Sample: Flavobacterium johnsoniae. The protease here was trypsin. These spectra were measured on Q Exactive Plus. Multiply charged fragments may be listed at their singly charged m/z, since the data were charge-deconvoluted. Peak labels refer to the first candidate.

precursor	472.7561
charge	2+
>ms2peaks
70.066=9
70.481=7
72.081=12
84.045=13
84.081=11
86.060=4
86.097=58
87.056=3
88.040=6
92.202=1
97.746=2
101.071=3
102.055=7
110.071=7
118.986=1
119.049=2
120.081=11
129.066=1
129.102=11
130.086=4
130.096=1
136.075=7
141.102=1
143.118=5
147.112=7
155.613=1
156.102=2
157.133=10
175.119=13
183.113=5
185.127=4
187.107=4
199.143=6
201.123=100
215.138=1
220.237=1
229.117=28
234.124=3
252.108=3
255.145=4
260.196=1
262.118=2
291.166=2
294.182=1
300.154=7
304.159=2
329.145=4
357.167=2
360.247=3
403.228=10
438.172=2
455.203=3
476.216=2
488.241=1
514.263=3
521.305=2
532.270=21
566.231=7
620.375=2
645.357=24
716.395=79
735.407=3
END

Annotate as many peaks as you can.
175.119 (y1), 304.159 (y2), 403.228 (y3), 532.270 (y4), 645.357 (y5), 716.395 (y6), 229.117 (b2), 300.154 (b3), 514.263 (y4-H2O), 88.040 (a1), 201.123 (a2), 157.133 (int. IA-CO), 185.127 (int. IA), 72.081 (immonium V), 84.045 (immonium E-H2O), 86.097 (immonium L/I), 102.055 (immonium E)

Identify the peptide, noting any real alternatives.
- DIALEVER: secure, 99%

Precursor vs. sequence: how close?
The theoretical m/z is 472.7560, which gives an error of +0.2 ppm.

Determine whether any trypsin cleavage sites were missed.
There are none.